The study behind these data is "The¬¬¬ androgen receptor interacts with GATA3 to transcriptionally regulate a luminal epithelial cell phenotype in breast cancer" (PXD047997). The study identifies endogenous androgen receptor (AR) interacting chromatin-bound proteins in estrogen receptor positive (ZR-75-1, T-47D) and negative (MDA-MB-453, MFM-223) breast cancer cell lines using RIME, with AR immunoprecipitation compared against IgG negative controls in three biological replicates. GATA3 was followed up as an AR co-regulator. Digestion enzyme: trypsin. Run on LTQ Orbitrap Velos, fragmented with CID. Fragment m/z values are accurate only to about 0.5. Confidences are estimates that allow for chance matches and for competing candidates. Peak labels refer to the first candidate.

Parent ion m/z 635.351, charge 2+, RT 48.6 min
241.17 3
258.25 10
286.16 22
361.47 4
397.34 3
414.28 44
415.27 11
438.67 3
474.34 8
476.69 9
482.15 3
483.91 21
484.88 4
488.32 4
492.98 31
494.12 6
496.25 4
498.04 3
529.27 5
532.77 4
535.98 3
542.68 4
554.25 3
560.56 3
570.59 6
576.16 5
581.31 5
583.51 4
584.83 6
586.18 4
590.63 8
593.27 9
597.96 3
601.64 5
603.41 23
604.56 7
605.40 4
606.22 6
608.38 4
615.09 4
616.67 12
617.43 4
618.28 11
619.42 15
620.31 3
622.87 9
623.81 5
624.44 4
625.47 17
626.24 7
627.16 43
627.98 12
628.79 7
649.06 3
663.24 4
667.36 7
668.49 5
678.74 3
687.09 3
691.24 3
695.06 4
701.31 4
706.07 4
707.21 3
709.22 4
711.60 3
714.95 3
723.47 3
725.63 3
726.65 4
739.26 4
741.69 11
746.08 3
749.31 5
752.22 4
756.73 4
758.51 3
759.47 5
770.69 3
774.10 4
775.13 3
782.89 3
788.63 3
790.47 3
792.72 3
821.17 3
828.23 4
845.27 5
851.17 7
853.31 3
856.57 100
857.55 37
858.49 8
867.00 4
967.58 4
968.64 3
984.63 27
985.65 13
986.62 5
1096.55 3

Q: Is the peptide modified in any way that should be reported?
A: No, nothing to report.

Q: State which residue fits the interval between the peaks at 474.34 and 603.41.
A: The peaks are 129.07 apart, matching glutamate (E) with residue mass 129.04.

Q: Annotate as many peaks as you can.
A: 474.34 = y4; 603.41 = y5 +E; 759.47 = y7 +GV; 856.57 = y8 +P; 984.63 = y9 +Q; 492.98 = y9^2; 286.16 = b2 +WV; 414.28 = b3 +Q; 667.36 = b6 +PGV; 967.58 = y9-NH3; 483.91 = y9-H2O^2; 397.34 = b3-NH3; 258.25 = a2; 415.27 = b3 13C; 604.56 = y5 13C; 857.55 = y8 13C; 968.64 = y9-NH3 13C; 985.65 = y9 13C

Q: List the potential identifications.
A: WVQPGVELSVR
Probability correct: 0.99

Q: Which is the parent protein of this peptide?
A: Mitogen-activated protein kinase-binding protein 1 (MAPKBP1, O60336), residues 857 to 867.

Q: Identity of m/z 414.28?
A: m/z 414.28 is labelled b3, which refers to the first 3 residues (WVQ), charge 1+.

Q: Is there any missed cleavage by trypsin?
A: Missed sites: 0.

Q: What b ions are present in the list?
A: b2, b3 and b6.